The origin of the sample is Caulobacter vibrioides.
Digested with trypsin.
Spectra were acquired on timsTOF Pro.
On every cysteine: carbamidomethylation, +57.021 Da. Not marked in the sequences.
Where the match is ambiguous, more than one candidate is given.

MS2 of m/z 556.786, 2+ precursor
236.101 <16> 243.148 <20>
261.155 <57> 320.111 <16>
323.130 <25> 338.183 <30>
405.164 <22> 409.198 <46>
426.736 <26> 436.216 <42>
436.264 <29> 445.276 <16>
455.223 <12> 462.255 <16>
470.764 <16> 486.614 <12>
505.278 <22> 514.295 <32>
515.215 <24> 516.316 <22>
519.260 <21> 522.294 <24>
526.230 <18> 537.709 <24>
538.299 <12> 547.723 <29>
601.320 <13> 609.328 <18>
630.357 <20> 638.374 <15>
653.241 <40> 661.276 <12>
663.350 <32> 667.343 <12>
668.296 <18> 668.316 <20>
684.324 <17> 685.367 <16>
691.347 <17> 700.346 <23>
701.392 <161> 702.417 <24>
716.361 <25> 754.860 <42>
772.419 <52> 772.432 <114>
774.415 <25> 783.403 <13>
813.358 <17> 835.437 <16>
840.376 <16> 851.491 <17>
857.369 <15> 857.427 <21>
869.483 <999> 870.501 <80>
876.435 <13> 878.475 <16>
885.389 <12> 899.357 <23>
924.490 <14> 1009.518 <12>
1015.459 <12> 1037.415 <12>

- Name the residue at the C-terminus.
  Lysine (K)

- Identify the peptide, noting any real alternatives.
  DGAPAANAIAGGK (99%)

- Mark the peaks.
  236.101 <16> [unknown] 243.148 <20> [unknown]
261.155 <57> [y_3+] 320.111 <16> [unknown]
323.130 <25> [unknown] 338.183 <30> [unknown]
405.164 <22> [unknown] 409.198 <46> [unknown]
426.736 <26> [y_10-NH3++] 436.216 <42> [unknown]
436.264 <29> [unknown] 445.276 <16> [y_5+]
455.223 <12> [unknown] 462.255 <16> [y_11-NH3++]
470.764 <16> [y_11++] 486.614 <12> [unknown]
505.278 <22> [unknown] 514.295 <32> [unknown]
515.215 <24> [unknown] 516.316 <22> [y_6+]
519.260 <21> [unknown] 522.294 <24> [unknown]
526.230 <18> [unknown] 537.709 <24> [unknown]
538.299 <12> [int(PAANAI)] 547.723 <29> [unknown]
601.320 <13> [unknown] 609.328 <18> [unknown]
630.357 <20> [y_7+] 638.374 <15> [unknown]
653.241 <40> [unknown] 661.276 <12> [unknown]
663.350 <32> [unknown] 667.343 <12> [unknown]
668.296 <18> [b_8+] 668.316 <20> [unknown]
684.324 <17> [unknown] 685.367 <16> [unknown]
691.347 <17> [unknown] 700.346 <23> [unknown]
701.392 <161> [y_8+] 702.417 <24> [unknown]
716.361 <25> [unknown] 754.860 <42> [unknown]
772.419 <52> [unknown] 772.432 <114> [y_9+]
774.415 <25> [unknown] 783.403 <13> [unknown]
813.358 <17> [unknown] 835.437 <16> [unknown]
840.376 <16> [unknown] 851.491 <17> [unknown]
857.369 <15> [unknown] 857.427 <21> [unknown]
869.483 <999> [y_10+] 870.501 <80> [unknown]
876.435 <13> [unknown] 878.475 <16> [unknown]
885.389 <12> [unknown] 899.357 <23> [unknown]
924.490 <14> [unknown] 1009.518 <12> [unknown]
1015.459 <12> [unknown] 1037.415 <12> [unknown]

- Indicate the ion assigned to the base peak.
  m/z 869.483 = y_10+; the last 10 residues (PAANAIAGGK), charge 1+.